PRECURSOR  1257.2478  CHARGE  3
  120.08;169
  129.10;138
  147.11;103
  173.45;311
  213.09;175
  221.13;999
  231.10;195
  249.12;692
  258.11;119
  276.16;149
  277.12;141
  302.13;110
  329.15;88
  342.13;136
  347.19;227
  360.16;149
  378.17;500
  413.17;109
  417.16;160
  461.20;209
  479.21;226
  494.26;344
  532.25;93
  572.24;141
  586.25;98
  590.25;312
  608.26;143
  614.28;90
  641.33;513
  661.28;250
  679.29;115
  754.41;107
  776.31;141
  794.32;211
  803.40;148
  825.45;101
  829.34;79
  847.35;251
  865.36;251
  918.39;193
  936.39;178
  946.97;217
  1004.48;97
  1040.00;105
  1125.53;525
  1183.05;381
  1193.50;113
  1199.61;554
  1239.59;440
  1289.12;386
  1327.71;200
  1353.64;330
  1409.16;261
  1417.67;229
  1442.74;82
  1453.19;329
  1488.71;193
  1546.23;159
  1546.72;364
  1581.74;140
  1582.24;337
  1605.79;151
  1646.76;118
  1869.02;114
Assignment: TFETEADAAQEVLN[Deamidated]GNADGMVYDKPYNAIFFAEK
Reliability: very high, 98%
Other candidates: none found
Mods: deamidation on N14
Formula: C168H245N39O58S
Calculated monoisotopic mass: 3768.7141 Da
Mass error: +2.0 ppm
Share of listed intensity explained: 91%
Bond coverage: 27 of 33
From protein: Glutamine-binding periplasmic protein (SMUL_0182, A0AA86AJM3)
Position in protein: 170-203
Taxon: Sulfurospirillum multivorans
What each peak is: imm(F) 120.08, y1-H2O 129.10, y1 147.11, int. ET-H2O 213.09, a2 221.13, int. ET 231.10, b2 249.12, int. QE 258.11, y2 276.16, int. FE 277.12, int. TEA 302.13, int. AQE 329.15, y3 347.19, b3-H2O 360.16, b3 378.17, int. TEAD 417.16, b4-H2O 461.20, b4 479.21, y4 494.26, b5-H2O 590.25, b5 608.26, y5 641.33, b6-H2O 661.28, b6 679.29, y6 754.41, b7-H2O 776.31, b7 794.32, y13 2+ 803.40, y7 825.45, b8-H2O 847.35, b8 865.36, b9-H2O 918.39, b9 936.39, y16 2+ 946.97, y17 2+ 1004.48, y18 2+ 1040.00, y20 2+ 1125.53, y21 2+ 1183.05, b11 1193.50, y10 1199.61, y22 2+ 1239.59, y23 2+ 1289.12, y11 1327.71, y24 2+ 1353.64, y25-NH3 2+ 1409.16, y25 2+ 1417.67, y12 1442.74, y26 2+ 1453.19, y27 2+ 1488.71, y28 2+ 1546.23, y28 2+ 13C 1546.72, y29 2+ 1581.74, y29 2+ 13C 1582.24, y13 1605.79

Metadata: The study covers Sulfurospirillum multivorans and Sulfurospirillum cavolei NBRC 109482. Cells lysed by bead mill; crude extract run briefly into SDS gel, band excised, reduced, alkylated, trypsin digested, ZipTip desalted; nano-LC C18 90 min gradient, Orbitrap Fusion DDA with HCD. Conditions of this sample: material: cells; extract: crude extract, short SDS gel cleanup. enzyme=trypsin. Instrument and fragmentation method: Orbitrap Fusion, HCD.